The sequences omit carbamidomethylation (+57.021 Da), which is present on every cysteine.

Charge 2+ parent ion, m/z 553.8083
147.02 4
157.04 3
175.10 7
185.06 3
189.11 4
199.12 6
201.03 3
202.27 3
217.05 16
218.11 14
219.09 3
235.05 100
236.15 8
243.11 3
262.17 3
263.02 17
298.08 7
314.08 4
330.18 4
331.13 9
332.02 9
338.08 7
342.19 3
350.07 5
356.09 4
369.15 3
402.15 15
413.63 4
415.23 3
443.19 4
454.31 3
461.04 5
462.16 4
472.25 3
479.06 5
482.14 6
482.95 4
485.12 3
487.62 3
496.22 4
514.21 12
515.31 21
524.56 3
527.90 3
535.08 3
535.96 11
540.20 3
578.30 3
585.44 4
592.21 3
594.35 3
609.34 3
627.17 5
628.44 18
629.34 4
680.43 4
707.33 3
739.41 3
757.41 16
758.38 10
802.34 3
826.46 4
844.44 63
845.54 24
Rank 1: DFSEIIALAK
Estimated probability: 99%
Competing matches: none close
Backbone bonds with an ion: 8 of 9
Source protein: Hydroxylamine reductase (hcp, D6GU24)
Observed mass: 1105.602 Da
Stretches of unproven order: D1-F2
Marked peaks: 235.05 (a2+), 844.44 (y8+), 845.54 (y8+ M+1), 515.31 (y5+), 628.44 (y6+), 263.02 (b2+), 757.41 (y7+), 402.15 (y4+), 218.11 (y2+), 758.38 (y7+ M+1), 331.13 (y3+), 461.04 (b4-H2O+), 350.07 (b3+), 479.06 (b4+), 147.02 (y1+), 629.34 (y6+ M+1), 826.46 (y8-H2O+), 201.03 (y2-NH3+), 739.41 (y7-H2O+), 592.21 (b5+)

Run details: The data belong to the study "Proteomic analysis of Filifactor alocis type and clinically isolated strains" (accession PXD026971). Sample source (organism): Filifactor alocis. The sample: material: cells; medium: fastidious anaerobe agar; time: 3 days; extract: tryptic digest (PreOmics iST). Cleavage enzyme: trypsin. MS/MS on Orbitrap Fusion, fragmentation by HCD. The fragment scans are low resolution (about ±0.5 m/z).